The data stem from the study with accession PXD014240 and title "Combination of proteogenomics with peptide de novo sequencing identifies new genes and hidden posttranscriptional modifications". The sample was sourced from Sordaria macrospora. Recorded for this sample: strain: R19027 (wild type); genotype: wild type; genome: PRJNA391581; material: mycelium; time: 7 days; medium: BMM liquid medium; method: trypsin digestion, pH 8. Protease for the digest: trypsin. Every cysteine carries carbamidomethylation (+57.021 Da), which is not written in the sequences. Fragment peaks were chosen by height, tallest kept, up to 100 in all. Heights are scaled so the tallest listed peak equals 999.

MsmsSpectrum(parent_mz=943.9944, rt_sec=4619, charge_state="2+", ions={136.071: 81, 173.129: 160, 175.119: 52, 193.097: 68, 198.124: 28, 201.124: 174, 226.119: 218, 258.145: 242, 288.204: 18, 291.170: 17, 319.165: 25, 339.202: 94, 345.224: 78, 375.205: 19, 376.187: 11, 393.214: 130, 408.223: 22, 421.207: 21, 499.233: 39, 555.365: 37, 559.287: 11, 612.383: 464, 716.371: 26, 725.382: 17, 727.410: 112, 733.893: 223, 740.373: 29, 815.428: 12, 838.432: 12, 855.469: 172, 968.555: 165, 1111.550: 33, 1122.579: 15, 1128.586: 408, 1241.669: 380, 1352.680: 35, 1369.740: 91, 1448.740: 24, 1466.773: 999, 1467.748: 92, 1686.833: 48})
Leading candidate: SIGYPQLCLQDGPLGIR - 99%
Monoisotopic mass: 1885.9720 Da
Precursor error: +1.2 ppm
Bond coverage: 14 of 16
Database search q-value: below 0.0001
Neutral mass: 1885.974 Da
Assigned peaks: 173.129 -> a_2, 175.119 -> y_1, 198.124 -> internal PQ-CO, 201.124 -> b_2, 226.119 -> internal PQ, 258.145 -> b_3, 288.204 -> y_2, 339.202 -> internal PQL, 345.224 -> y_3, 393.214 -> a_4, 421.207 -> b_4, 499.233 -> internal PQLC, 555.365 -> y_5, 612.383 -> y_6, 725.382 -> y_13-NH3++, 727.410 -> y_7, 733.893 -> y_13++, 740.373 -> internal PQLCLQ, 815.428 -> y_14++, 855.469 -> y_8, 968.555 -> y_9, 1111.550 -> y_10-NH3, 1128.586 -> y_10, 1241.669 -> y_11, 1369.740 -> y_12, 1466.773 -> y_13